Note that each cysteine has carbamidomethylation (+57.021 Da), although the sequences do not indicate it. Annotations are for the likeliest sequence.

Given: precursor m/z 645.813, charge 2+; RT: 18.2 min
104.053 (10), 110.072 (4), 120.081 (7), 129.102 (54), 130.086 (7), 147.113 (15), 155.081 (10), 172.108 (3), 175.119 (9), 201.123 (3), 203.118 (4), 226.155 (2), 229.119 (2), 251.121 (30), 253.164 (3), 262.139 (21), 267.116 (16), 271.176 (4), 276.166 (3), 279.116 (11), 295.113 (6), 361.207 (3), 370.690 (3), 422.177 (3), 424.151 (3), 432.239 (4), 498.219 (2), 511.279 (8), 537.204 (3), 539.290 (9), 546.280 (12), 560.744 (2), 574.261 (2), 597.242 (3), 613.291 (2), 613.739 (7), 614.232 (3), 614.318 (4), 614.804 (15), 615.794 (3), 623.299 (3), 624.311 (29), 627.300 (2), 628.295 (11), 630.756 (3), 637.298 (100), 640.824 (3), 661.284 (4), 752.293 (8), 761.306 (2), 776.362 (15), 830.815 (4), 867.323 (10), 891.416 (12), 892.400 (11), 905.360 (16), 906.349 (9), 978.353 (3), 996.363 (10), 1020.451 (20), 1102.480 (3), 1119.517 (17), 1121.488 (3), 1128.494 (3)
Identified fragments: {"147.113": "y1", "262.139": "y2", "361.207": "y3", "432.239": "y4", "891.416": "y8", "1020.451": "y9", "1119.517": "y10", "172.108": "b1", "271.176": "b2", "129.102": "y1-H2O", "130.086": "y1-NH3", "1102.480": "y10-NH3", "253.164": "b2-H2O", "498.219": "b4-NH3", "637.298": "parent-NH3++"}
Putative peptide: (+43.01)-KVEDSEQAVDK
Conf.: very high
Chemical formula: C52H87N15O23 | Matched intensity: 44% | Protein match: BRCA1-A complex subunit Abraxas 1 (ABRAXAS1, Q6UWZ7) | Measured neutral mass: 1289.611 Da

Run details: Derived from Homo sapiens. Sample conditions: strain: U2OS; treatment: untreated; time: 0 h; extract: His10-SUMO-2 conjugate purification (denaturing). Protein digestion was performed with trypsin. Fragment ions were generated by HCD.